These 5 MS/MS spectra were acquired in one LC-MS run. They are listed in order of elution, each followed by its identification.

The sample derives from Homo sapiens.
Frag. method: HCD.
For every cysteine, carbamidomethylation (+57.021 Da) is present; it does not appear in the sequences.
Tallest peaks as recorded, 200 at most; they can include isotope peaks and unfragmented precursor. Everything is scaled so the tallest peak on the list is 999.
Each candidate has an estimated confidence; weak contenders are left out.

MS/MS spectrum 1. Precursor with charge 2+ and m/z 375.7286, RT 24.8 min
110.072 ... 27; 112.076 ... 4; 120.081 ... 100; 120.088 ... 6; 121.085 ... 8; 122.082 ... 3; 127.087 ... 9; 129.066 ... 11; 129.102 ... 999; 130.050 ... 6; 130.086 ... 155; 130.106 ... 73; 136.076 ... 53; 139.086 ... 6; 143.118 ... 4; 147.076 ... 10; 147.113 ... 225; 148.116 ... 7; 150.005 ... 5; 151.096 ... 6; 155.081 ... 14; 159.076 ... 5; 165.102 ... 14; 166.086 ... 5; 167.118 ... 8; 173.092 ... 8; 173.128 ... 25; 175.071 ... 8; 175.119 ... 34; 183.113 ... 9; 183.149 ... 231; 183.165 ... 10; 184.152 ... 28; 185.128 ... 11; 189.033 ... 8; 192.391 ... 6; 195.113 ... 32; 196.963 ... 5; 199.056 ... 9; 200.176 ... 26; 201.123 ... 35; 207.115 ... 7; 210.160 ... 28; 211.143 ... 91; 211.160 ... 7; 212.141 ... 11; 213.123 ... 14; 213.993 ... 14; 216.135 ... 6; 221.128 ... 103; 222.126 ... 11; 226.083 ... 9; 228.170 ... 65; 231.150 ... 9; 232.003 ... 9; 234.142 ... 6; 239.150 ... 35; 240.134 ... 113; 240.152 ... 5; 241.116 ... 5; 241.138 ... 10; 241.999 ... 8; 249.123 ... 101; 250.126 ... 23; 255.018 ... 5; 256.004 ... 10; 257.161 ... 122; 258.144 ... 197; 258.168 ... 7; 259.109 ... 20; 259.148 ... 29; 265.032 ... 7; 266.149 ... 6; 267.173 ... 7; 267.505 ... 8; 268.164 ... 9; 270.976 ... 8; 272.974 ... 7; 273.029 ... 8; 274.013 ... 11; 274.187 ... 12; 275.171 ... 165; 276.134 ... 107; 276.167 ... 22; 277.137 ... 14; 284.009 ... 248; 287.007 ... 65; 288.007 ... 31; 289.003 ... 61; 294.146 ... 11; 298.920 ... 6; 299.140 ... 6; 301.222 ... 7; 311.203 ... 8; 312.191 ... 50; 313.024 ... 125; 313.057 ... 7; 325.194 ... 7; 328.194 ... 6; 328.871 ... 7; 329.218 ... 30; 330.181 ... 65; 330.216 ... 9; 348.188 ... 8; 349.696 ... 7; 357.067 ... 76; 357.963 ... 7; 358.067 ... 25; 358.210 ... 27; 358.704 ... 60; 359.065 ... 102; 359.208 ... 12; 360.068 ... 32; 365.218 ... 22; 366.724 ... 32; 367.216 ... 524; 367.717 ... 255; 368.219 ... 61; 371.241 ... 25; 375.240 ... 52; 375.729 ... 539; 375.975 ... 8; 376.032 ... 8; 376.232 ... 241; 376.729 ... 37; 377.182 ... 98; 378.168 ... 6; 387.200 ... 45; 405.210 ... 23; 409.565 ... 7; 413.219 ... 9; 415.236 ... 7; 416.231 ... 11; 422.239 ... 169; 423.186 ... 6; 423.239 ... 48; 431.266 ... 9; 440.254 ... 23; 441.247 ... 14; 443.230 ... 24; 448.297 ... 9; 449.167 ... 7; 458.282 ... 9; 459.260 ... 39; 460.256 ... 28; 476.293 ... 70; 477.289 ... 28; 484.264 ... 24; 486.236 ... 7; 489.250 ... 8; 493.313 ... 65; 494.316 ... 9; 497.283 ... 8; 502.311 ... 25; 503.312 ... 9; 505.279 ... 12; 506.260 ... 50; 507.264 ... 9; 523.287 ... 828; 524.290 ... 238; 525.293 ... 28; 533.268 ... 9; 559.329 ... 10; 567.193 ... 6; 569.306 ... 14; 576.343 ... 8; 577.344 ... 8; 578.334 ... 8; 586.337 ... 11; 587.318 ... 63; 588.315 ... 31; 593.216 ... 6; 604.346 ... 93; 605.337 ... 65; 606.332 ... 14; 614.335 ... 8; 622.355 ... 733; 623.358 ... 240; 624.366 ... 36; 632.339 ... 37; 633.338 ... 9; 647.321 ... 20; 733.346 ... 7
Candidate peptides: {"KVTFQK": 0.99}
PTMs: none | Theoretical neutral mass: 749.4436 Da | Matched intensity: 71%
Assignments: 120.081 -> imm. F | 121.085 -> imm. F 13C | 129.102 -> y1-H2O | 130.086 -> y1-NH3 | 130.106 -> y1-H2O 13C | 147.113 -> y1 | 148.116 -> y1 13C | 173.128 -> internal VT-CO | 183.113 -> internal VT-H2O | 200.176 -> a2 | 201.123 -> internal VT | 210.160 -> b2-H2O | 211.143 -> b2-NH3 | 211.160 -> b2-H2O 13C | 221.128 -> internal TF-CO | 228.170 -> b2 | 249.123 -> internal TF | 250.126 -> internal TF 13C | 257.161 -> y2-H2O | 258.144 -> y2-NH3 | 259.148 -> y2-NH3 13C | 275.171 -> y2 | 276.134 -> internal FQ | 277.137 -> internal FQ 13C | 301.222 -> a3 | 312.191 -> b3-NH3 | 329.218 -> b3 | 366.724 -> precursor-H2O²⁺ | 367.216 -> precursor-NH3²⁺ | 367.717 -> precursor-NH3²⁺ 13C | 368.219 -> precursor-NH3²⁺ 13C2 | 375.729 -> precursor²⁺ | 376.232 -> precursor²⁺ 13C | 377.182 -> internal TFQ | 405.210 -> y3-NH3 | 422.239 -> y3 | 423.239 -> y3 13C | 459.260 -> b4-NH3 | 505.279 -> y4-H2O | 506.260 -> y4-NH3 | 507.264 -> y4-NH3 13C | 523.287 -> y4 | 524.290 -> y4 13C | 525.293 -> y4 13C2 | 586.337 -> b5-H2O | 587.318 -> b5-NH3 | 604.346 -> b5 | 622.355 -> y5 | 623.358 -> y5 13C | 624.366 -> y5 13C2

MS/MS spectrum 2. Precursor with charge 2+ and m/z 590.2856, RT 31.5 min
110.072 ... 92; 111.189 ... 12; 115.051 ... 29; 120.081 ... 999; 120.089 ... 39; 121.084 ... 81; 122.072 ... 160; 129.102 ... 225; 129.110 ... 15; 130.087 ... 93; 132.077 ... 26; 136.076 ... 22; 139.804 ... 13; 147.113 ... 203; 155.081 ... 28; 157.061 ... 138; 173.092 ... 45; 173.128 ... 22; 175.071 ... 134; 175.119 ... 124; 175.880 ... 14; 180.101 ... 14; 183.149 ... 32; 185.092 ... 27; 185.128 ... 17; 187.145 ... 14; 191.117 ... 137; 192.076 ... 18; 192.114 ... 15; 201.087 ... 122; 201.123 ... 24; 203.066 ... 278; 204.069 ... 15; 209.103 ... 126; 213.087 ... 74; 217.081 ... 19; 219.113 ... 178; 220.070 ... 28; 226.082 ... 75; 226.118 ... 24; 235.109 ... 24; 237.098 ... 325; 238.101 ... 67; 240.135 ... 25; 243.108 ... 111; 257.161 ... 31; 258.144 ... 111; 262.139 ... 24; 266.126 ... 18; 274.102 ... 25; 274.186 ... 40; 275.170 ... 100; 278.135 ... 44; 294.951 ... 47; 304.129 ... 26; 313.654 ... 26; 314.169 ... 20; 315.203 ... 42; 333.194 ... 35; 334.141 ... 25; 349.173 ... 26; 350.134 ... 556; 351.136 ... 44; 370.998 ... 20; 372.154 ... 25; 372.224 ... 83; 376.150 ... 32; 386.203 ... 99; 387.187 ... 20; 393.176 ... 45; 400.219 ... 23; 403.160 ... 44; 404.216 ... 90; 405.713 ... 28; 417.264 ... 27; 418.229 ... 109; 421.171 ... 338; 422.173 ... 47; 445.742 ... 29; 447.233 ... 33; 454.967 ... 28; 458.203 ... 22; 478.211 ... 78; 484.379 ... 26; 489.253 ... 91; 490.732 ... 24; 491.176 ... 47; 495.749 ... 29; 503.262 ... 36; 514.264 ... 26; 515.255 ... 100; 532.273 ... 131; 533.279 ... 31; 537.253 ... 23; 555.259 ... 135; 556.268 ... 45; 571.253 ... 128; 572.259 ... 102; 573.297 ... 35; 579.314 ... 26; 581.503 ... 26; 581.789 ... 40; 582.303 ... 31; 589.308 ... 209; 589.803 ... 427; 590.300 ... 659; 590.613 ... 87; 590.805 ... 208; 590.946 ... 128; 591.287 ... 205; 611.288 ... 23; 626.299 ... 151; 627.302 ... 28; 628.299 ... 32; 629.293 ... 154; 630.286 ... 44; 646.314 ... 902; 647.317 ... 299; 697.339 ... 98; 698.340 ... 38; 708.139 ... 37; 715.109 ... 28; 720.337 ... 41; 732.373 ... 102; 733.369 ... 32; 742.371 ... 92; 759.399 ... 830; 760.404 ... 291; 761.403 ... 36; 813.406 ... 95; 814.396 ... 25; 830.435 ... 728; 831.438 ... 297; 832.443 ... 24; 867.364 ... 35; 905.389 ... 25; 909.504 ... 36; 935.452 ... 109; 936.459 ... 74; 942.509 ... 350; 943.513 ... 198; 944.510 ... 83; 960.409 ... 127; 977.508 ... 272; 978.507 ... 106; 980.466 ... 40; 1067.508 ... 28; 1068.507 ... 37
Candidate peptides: {"SDFAINQEQK": 0.99}
PTMs: none | Theoretical neutral mass: 1178.5568 Da | Matched intensity: 54% | From protein: Small ribosomal subunit protein mS39 (PTCD3, Q96EY7)
Assignments: 120.081 -> imm. F | 121.084 -> imm. F 13C | 129.102 -> y1-H2O | 130.087 -> y1-NH3 | 147.113 -> y1 | 175.071 -> a2 | 185.128 -> internal AI | 191.117 -> internal FA-CO | 203.066 -> b2 | 204.069 -> b2 13C | 219.113 -> internal FA | 243.108 -> internal NQ | 257.161 -> y2-H2O | 258.144 -> y2-NH3 | 275.170 -> y2 | 334.141 -> internal DFA | 350.134 -> b3 | 351.136 -> b3 13C | 372.154 -> internal NQE | 386.203 -> y3-H2O | 387.187 -> y3-NH3 | 393.176 -> a4 | 403.160 -> b4-H2O | 404.216 -> y3 | 421.171 -> b4 | 422.173 -> b4 13C | 489.253 -> y8²⁺ | 514.264 -> y4-H2O | 532.273 -> y4 | 533.279 -> y4 13C | 628.299 -> y5-H2O | 629.293 -> y5-NH3 | 630.286 -> b6-H2O | 646.314 -> y5 | 647.317 -> y5 13C | 742.371 -> y6-NH3 | 759.399 -> y6 | 760.404 -> y6 13C | 761.403 -> y6 13C2 | 813.406 -> y7-NH3 | 830.435 -> y7 | 831.438 -> y7 13C | 832.443 -> y7 13C2 | 905.389 -> b8 | 977.508 -> y8 | 978.507 -> y8 13C

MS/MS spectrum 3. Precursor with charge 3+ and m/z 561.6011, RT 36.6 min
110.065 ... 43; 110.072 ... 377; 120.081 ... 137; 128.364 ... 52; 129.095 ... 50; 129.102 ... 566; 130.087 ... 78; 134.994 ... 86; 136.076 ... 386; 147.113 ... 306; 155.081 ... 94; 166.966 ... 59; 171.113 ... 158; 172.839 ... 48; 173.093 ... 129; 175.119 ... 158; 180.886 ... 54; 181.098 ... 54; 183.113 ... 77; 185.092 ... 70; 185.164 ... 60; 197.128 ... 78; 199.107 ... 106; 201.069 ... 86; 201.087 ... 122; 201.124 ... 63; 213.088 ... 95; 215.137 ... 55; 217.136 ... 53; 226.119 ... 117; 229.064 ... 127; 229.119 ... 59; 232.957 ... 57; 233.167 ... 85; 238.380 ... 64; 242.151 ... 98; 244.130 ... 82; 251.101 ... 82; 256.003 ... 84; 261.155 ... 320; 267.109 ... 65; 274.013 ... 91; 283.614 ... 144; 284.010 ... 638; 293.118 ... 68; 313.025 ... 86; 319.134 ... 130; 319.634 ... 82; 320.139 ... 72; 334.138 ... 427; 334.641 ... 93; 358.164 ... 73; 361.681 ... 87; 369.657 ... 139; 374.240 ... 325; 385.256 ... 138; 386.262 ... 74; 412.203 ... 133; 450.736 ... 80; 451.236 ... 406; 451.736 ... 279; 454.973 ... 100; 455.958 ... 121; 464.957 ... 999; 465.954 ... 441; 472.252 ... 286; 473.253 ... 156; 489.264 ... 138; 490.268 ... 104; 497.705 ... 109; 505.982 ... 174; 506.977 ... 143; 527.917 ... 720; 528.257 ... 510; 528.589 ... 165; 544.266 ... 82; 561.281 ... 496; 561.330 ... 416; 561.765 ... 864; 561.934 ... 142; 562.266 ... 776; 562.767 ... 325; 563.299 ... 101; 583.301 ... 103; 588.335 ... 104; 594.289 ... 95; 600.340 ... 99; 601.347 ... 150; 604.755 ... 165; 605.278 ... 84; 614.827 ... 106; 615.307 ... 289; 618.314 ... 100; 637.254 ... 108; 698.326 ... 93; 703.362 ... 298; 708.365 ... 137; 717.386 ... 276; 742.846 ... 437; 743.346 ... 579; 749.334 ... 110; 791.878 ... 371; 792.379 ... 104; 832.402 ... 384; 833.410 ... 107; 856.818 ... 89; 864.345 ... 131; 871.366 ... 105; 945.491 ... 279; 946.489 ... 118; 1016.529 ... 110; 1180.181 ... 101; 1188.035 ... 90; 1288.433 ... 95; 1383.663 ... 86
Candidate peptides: {"TPDSEHALEDVDLNK": 0.99}
PTMs: none | Theoretical neutral mass: 1681.7795 Da | Matched intensity: 33% | From protein: tRNA methyltransferase 10 homolog B (TRMT10B, Q6PF06)
Assignments: 110.072 -> imm. H | 129.102 -> y1-H2O | 130.087 -> y1-NH3 | 147.113 -> y1 | 171.113 -> a2 | 181.098 -> b2-H2O | 199.107 -> b2 | 244.130 -> y2-NH3 | 261.155 -> y2 | 334.138 -> b6²⁺ | 334.641 -> b6²⁺ 13C | 358.164 -> internal LED | 369.657 -> b7²⁺ | 374.240 -> y3 | 489.264 -> y4 | 527.917 -> y14³⁺ | 528.257 -> y14³⁺ 13C | 528.589 -> y14³⁺ 13C2 | 588.335 -> y5 | 637.254 -> internal PDSEHA | 703.362 -> y6 | 742.846 -> y13²⁺ | 743.346 -> y13²⁺ 13C | 832.402 -> y7 | 833.410 -> y7 13C | 945.491 -> y8 | 946.489 -> y8 13C | 1016.529 -> y9

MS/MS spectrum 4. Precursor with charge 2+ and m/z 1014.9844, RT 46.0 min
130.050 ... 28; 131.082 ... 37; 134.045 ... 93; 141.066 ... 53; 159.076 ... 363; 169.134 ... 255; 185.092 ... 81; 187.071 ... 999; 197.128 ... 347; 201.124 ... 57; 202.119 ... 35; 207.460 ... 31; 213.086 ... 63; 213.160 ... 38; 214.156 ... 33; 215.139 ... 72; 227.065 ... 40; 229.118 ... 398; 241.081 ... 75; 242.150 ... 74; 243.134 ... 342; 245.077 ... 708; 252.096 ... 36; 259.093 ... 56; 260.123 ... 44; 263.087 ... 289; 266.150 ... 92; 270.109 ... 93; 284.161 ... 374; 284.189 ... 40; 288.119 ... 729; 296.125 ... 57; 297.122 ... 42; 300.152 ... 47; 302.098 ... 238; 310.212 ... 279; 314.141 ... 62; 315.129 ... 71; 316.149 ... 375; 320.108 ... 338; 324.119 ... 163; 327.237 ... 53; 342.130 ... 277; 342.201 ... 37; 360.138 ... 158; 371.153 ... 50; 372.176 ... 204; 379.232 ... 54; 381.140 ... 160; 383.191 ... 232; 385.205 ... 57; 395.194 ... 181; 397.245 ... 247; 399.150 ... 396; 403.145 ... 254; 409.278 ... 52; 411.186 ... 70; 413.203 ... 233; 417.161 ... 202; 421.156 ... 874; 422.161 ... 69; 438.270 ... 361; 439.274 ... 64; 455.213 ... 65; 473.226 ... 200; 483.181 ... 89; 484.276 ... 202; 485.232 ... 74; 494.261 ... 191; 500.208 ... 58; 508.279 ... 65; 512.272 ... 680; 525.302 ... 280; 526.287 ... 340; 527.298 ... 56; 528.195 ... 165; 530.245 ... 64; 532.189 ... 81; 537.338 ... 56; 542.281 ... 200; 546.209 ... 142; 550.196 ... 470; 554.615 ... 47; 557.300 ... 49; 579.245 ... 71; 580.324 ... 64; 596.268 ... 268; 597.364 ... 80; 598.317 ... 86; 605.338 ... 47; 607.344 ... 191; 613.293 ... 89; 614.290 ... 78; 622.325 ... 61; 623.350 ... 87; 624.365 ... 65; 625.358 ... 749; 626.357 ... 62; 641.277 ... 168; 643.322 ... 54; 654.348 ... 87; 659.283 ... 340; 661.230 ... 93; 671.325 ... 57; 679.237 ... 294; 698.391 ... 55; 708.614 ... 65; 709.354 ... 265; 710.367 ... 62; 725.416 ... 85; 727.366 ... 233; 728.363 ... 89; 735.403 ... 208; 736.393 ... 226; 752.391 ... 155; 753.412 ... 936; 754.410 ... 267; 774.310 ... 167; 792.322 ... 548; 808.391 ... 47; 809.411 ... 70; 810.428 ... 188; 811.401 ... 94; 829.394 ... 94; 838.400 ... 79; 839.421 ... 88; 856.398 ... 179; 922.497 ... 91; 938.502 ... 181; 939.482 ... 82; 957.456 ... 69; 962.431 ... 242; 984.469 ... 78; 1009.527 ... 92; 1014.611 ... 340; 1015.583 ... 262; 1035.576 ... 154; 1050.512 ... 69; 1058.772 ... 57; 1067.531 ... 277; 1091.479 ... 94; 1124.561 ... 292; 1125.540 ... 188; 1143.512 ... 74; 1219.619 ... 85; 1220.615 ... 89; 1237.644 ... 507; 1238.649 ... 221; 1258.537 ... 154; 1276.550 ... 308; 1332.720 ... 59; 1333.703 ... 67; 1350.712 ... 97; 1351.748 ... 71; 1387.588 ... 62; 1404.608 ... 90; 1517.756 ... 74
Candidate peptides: {"VESPVLQGQEGILEETGED": 0.99}
PTMs: none | Theoretical neutral mass: 2027.9535 Da | Matched intensity: 70% | From protein: tRNA methyltransferase 10 homolog B (TRMT10B, Q6PF06)
Assignments: 131.082 -> internal TG-CO | 134.045 -> y1 | 141.066 -> internal TG-H2O | 159.076 -> internal TG | 169.134 -> internal PV-CO | 185.092 -> internal SP | 187.071 -> internal EG | 197.128 -> internal PV | 201.124 -> a2 | 213.160 -> internal VL | 214.156 -> internal LQ-CO | 215.139 -> internal LE-CO | 229.118 -> b2 | 241.081 -> internal EE-H2O | 242.150 -> internal LQ | 243.134 -> internal LE | 245.077 -> y2-H2O | 259.093 -> internal EE | 263.087 -> y2 | 266.150 -> internal SPV-H2O | 270.109 -> internal ETG-H2O | 284.161 -> internal SPV | 288.119 -> internal ETG | 302.098 -> y3-H2O | 310.212 -> internal PVL | 315.129 -> internal GQE | 316.149 -> b3 | 320.108 -> y3 | 342.130 -> internal EET-H2O | 360.138 -> internal EET | 372.176 -> internal LEE | 385.205 -> a4 | 395.194 -> b4-H2O | 397.245 -> internal SPVL | 403.145 -> y4-H2O | 413.203 -> b4 | 417.161 -> internal EETG | 421.156 -> y4 | 422.161 -> y4 13C | 438.270 -> internal PVLQ | 439.274 -> internal PVLQ 13C | 473.226 -> internal LEET | 484.276 -> a5 | 494.261 -> b5-H2O | 512.272 -> b5 | 532.189 -> y5-H2O | 550.196 -> y5 | 597.364 -> a6 | 607.344 -> b6-H2O | 623.350 -> internal PVLQGQ | 625.358 -> b6 | 626.357 -> b6 13C | 661.230 -> y6-H2O | 679.237 -> y6 | 725.416 -> a7 | 735.403 -> b7-H2O | 736.393 -> b7-NH3 | 753.412 -> b7 | 754.410 -> b7 13C | 774.310 -> y7-H2O | 792.322 -> y7 | 810.428 -> b8 | 938.502 -> b9 | 962.431 -> y9 | 1050.512 -> b10-NH3 | 1067.531 -> b10 | 1091.479 -> y10 | 1124.561 -> b11 | 1219.619 -> b12-H2O | 1220.615 -> b12-NH3 | 1237.644 -> b12 | 1238.649 -> b12 13C | 1258.537 -> y12-H2O | 1276.550 -> y12 | 1332.720 -> b13-H2O | 1333.703 -> b13-NH3 | 1350.712 -> b13 | 1387.588 -> y13-NH3 | 1404.608 -> y13

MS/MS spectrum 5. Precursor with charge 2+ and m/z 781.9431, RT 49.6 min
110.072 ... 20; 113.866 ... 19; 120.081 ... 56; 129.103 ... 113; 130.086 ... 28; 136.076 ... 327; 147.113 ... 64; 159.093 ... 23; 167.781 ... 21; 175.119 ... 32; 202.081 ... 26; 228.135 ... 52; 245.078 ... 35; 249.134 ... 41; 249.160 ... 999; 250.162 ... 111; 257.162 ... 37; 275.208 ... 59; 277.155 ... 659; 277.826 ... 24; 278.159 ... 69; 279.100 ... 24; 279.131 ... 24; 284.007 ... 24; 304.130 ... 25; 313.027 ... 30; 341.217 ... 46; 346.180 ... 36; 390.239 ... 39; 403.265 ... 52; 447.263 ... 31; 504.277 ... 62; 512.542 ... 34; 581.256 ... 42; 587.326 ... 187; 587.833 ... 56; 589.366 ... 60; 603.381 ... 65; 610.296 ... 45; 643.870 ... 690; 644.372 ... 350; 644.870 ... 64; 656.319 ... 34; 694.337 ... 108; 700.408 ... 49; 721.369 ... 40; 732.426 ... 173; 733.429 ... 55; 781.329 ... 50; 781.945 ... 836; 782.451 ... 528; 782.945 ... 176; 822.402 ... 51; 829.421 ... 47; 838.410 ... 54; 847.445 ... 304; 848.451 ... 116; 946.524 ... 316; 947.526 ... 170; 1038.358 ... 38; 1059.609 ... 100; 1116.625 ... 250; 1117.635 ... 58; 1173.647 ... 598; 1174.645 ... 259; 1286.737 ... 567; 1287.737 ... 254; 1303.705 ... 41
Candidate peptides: {"YILGGLVDESIQKK": 0.99}
PTMs: none | Theoretical neutral mass: 1561.8716 Da | Matched intensity: 89% | From protein: tRNA methyltransferase 10 homolog B (TRMT10B, Q6PF06)
Assignments: 129.103 -> y1-H2O | 130.086 -> y1-NH3 | 136.076 -> imm. Y | 147.113 -> y1 | 228.135 -> internal LGG | 245.078 -> internal DE | 249.160 -> a2 | 250.162 -> a2 13C | 257.162 -> internal QK | 275.208 -> y2 | 277.155 -> b2 | 278.159 -> b2 13C | 341.217 -> internal ILGG | 390.239 -> b3 | 403.265 -> y3 | 447.263 -> b4 | 504.277 -> b5 | 587.326 -> y11²⁺ | 587.833 -> y11²⁺ 13C | 603.381 -> y5 | 643.870 -> y12²⁺ | 644.372 -> y12²⁺ 13C | 644.870 -> y12²⁺ 13C2 | 700.408 -> y13²⁺ | 732.426 -> y6 | 733.429 -> y6 13C | 781.945 -> precursor²⁺ | 782.451 -> precursor²⁺ 13C | 782.945 -> precursor²⁺ 13C2 | 847.445 -> y7 | 848.451 -> y7 13C | 946.524 -> y8 | 947.526 -> y8 13C | 1059.609 -> y9 | 1116.625 -> y10 | 1117.635 -> y10 13C | 1173.647 -> y11 | 1174.645 -> y11 13C | 1286.737 -> y12 | 1287.737 -> y12 13C